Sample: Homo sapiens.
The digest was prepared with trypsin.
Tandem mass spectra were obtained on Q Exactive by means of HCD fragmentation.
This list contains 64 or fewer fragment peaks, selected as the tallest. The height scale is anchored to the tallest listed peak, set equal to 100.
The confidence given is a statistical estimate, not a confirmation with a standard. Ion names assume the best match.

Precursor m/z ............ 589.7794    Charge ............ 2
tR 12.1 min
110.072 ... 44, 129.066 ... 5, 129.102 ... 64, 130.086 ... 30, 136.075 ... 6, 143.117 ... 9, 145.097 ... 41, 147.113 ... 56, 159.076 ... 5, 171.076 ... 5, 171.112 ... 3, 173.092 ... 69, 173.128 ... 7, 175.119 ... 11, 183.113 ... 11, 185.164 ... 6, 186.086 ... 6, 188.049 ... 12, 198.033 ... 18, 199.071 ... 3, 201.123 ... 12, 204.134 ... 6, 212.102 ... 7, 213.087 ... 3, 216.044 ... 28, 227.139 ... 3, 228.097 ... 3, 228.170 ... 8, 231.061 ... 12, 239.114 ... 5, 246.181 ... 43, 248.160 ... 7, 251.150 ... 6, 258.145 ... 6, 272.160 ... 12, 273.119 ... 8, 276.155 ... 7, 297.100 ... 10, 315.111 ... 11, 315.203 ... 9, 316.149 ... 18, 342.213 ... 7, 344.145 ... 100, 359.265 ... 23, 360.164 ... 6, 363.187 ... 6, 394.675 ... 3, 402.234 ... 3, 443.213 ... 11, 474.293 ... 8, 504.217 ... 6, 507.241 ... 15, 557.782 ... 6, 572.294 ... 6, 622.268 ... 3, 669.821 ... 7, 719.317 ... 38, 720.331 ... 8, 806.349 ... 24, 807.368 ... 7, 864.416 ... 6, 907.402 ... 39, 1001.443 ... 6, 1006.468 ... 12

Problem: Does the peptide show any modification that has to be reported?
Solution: None to report.

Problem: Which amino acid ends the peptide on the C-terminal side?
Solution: Lysine, i.e. K.

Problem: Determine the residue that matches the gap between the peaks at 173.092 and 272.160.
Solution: The match is valine (V): gap 99.068, residue mass 99.068.

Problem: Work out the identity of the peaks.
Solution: 147.113 is y1 +K, 276.155 is y2 +E, 363.187 is y3 +S, 507.241 is y5 +GS, 622.268 is y6 +D, 719.317 is y7 +P, 360.164 is y7^2, 806.349 is y8 +S, 907.402 is y9 +T, 1006.468 is y10 +V, 173.092 is b2 +TA, 272.160 is b3 +V, 129.102 is y1-18, 130.086 is y1-17, 258.145 is y2-18, 394.675 is y8-18^2, 145.097 is a2

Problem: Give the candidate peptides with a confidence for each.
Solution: TAVTSPDGSSEK
Estimated probability: 0.99
Lower-ranked matches: none in contention

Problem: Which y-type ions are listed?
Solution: y1, y2, y3, y5, y6, y7, y8, y9 and y10.